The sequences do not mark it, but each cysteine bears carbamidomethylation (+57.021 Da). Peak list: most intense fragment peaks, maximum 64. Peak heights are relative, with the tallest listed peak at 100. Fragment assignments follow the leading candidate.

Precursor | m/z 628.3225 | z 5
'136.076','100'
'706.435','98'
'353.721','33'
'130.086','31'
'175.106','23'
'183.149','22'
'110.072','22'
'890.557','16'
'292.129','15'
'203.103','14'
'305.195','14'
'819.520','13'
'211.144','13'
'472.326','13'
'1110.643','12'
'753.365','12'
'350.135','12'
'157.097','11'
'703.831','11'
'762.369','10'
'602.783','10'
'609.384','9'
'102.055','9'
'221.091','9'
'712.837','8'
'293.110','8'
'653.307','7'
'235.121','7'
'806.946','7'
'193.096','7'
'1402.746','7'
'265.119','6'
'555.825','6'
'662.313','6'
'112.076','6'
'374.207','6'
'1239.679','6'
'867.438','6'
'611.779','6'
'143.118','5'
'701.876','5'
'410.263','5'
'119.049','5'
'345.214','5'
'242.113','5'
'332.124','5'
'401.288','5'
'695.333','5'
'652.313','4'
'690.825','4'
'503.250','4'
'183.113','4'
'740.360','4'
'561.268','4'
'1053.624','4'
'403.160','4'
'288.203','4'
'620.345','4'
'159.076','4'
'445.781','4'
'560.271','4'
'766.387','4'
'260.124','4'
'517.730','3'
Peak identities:
102.055 → imm. E
110.072 → imm. H
136.076 → imm. Y
157.097 → internal GV
183.149 → internal PI-CO
193.096 → internal GY-CO
211.144 → internal PI
221.091 → internal GY
235.121 → internal PH
288.203 → y2
292.129 → internal GYA
305.195 → y5^2+
332.124 → internal YEG-H2O
350.135 → internal YEG
353.721 → y6^2+
374.207 → internal PIY
401.288 → y3
410.263 → y7^2+
445.781 → y8^2+
472.326 → y4
503.250 → internal PIYE
555.825 → y10^2+
560.271 → internal PIYEG
609.384 → y5
620.345 → y11^2+
701.876 → y12^2+
706.435 → y6
806.946 → y14^2+
819.520 → y7
890.557 → y8
1053.624 → y9
1110.643 → y10
1239.679 → y11
1402.746 → y12
Interpretation: (carb)-TGIVMDSGDGVTHIVPIYEGYALPHAILR - highly likely
Mods: carbamylation on the N-terminus; Chemical formula: C141H221N37O42S; Monoisotopic mass: 3136.6016 Da; Error: -8.1 ppm; Explained intensity: 69%; Bond coverage: 12 of 28; From protein: Beta-actin-like protein 2 (ACTBL2, Q562R1); Residues: 150-178; Protein's organism: Homo sapiens; Neutral mass: 3136.576 Da

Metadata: The material is from Homo sapiens. The sample: material: liver tissue; method: LC-MS/MS, Q Exactive HF. Fragmentation technique: HCD.